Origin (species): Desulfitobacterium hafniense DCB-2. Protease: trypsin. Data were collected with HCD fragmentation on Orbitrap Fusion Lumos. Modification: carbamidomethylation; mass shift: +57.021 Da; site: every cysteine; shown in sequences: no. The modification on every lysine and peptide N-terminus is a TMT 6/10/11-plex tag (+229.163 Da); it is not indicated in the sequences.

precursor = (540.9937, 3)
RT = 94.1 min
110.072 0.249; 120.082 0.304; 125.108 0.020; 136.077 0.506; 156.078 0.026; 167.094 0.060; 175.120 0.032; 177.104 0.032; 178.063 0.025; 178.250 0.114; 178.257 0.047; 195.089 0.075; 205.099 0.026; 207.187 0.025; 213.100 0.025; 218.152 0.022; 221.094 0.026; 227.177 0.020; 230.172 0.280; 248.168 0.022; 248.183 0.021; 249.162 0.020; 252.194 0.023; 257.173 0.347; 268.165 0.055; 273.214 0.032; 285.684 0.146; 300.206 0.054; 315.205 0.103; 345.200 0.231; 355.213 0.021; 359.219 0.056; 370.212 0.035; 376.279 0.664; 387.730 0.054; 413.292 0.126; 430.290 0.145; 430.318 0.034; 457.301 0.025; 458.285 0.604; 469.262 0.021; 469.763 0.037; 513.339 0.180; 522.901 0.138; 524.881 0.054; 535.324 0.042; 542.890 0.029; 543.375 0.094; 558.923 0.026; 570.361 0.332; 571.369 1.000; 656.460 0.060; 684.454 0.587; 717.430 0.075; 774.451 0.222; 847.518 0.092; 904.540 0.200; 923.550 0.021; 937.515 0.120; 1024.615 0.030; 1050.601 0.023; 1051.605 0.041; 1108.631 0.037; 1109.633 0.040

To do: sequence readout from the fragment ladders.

Neutral mass 1619.959 Da (precursor m/z 540.9937, 3+).

For the y series, read from the C-terminus and start from water plus a proton (19.018):
y1 376.279: +357.261 = K(+229.16)
y2 513.339: +137.060 = H
y3 570.361: +57.022 = G
y4 717.430: +147.069 = F
y5 774.451: +57.021 = G
y6 937.515: +163.064 = Y
y7 1050.601: +113.086 = L/I
From the last y ion to the whole peptide (MH+): 570.37 = an unassigned stretch

Reading from the N-terminal end, the b series starts at a proton (1.007):
b1 345.200: +344.193 = D with the terminal +229.16
b2 458.285: +113.085 = L/I
b3 571.369: +113.084 = L/I
b4 684.454: +113.085 = L/I
b5 847.518: +163.064 = Y
b6 904.540: +57.022 = G
b7 1051.605: +147.065 = F
b8 1108.631: +57.026 = G
Difference between MH+ less water and the last b ion: 494.32 = maybe H + K(+229.16); order not shown

The matched sequence, DIIIYGFGHK, has a theoretical mass of 1619.944 Da. The mass differences alone cannot distinguish L from I.

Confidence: firm
Labelled peaks:
110.072  immonium H
120.082  immonium F
136.077  immonium Y
167.094  int GH-CO
177.104  int GF-CO
195.089  int GH
205.099  int GF
221.094  int YG
227.177  int II
230.172  intact tag
257.173  y2 2+
285.684  y3 2+
345.200  b1
359.219  y4 2+
376.279  y1
387.730  y5 2+
430.290  a2
458.285  b2
469.262  y6 2+
513.339  y2
543.375  a3
570.361  y3
571.369  b3
656.460  a4
684.454  b4
717.430  y4
774.451  y5
847.518  b5
904.540  b6
937.515  y6
1050.601  y7
1051.605  b7
1108.631  b8
1109.633  b8 M+1